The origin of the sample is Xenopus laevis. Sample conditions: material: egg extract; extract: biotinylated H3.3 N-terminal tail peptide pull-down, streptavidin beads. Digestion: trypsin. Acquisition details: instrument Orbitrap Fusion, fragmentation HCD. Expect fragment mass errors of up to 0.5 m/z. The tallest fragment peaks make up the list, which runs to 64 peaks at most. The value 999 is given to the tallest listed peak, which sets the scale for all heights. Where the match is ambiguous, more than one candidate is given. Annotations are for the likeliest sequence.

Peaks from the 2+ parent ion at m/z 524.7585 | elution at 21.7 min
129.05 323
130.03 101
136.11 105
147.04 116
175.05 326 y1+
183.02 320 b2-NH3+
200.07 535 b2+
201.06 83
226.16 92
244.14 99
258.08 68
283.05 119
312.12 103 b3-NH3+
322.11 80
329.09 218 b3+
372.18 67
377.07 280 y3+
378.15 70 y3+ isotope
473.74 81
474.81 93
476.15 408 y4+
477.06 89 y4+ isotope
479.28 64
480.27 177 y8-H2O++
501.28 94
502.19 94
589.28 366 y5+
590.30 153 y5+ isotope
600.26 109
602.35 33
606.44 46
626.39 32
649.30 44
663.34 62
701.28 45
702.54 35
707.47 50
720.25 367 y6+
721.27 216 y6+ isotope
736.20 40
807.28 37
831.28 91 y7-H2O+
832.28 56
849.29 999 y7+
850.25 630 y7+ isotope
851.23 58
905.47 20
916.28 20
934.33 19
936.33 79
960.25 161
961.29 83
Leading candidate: AQEMLVSDR
Probability: 0.99
Close rivals: none
Formula: C42H73N13O16S
Error: +0.5 ppm
Matched intensity: 66%
Neutral mass: 1047.502 Da